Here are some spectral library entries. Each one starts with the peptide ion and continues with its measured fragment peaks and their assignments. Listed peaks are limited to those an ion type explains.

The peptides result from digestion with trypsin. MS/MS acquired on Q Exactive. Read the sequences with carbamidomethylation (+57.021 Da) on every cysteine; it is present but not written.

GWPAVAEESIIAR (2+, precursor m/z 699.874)
141.101; 17% [internal PA-CO] / 169.096; 78% [internal PA] / 171.112; 10% [internal AV] / 175.118; 29% [y1] / 201.122; 10% [internal SI] /
216.112; 9% [a2] / 242.149; 27% [internal AVA] / 244.107; 26% [b2] / 268.164; 38% [internal PAV] / 559.352; 15% [y5] /
578.319; 79% [y11++] / 688.396; 15% [y6] / 817.434; 39% [y7] / 888.475; 100% [y8] / 987.542; 59% [y9] /
1058.584; 18% [y10] / 1155.633; 46% [y11]
Estimated probability: 99%

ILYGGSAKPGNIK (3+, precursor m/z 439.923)
147.112; 22% [y1] / 199.180; 94% [a2] / 200.138; 2% [internal AK] / 221.091; 11% [internal YG] / 227.174; 21% [b2] /
269.124; 6% [internal PGN] / 354.211; 6% [internal AKPG] / 382.206; 2% [internal PGNI] / 436.251; 12% [y9++] / 464.762; 60% [y10++] /
528.312; 80% [y5] / 546.294; 100% [y11++] / 602.835; 19% [y12++] / 656.407; 9% [y6] / 727.445; 5% [y7] /
871.492; 14% [y9] / 928.516; 43% [y10]
Estimated probability: 99%